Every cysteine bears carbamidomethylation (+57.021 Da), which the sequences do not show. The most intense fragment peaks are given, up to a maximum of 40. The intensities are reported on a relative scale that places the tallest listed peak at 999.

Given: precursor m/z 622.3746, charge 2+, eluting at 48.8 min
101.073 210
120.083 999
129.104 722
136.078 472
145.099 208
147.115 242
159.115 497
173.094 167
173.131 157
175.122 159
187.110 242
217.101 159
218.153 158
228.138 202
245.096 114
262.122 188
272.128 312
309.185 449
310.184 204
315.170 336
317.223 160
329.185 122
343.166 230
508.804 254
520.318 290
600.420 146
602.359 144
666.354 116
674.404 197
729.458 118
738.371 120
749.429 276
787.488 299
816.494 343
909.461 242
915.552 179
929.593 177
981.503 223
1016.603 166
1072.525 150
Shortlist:
1. SVQLSEGLIVAK (99%)
Mods: none
Calculated mass: 1242.7184 Da
Mass error: +13.1 ppm
Explained intensity: 35%
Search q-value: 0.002
Observed mass: 1242.735 Da
Order not fixed by the main ion series: S1-V2, G7-I9
Interpreted peaks:
147.115,y1
218.153,y2
317.223,y3
600.420,y6
729.458,y7
816.494,y8
187.110,b2
315.170,b3
129.104,y1-H2O
520.318,y10-H2O²⁺
159.115,a2
329.185,int QLS
101.073,immonium Q
Another precursor seems to contribute: TAYCFGGVEIK (2+, m/z 622.81): b2 173.094, y6 602.359, y7 749.429, y8 909.461, y9 1072.525

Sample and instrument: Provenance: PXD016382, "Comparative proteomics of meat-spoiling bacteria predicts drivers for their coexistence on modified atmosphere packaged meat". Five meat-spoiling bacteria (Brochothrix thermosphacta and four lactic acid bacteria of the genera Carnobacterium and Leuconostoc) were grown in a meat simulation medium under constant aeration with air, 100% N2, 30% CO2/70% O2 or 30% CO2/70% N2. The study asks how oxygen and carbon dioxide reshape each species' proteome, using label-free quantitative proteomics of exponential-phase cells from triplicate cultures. Recorded for this sample: material: bacterial cells; medium: meat simulation medium; time: exponential growth phase. Digestion was done with trypsin. Fragmentation by HCD; spectra measured on Q Exactive HF-X.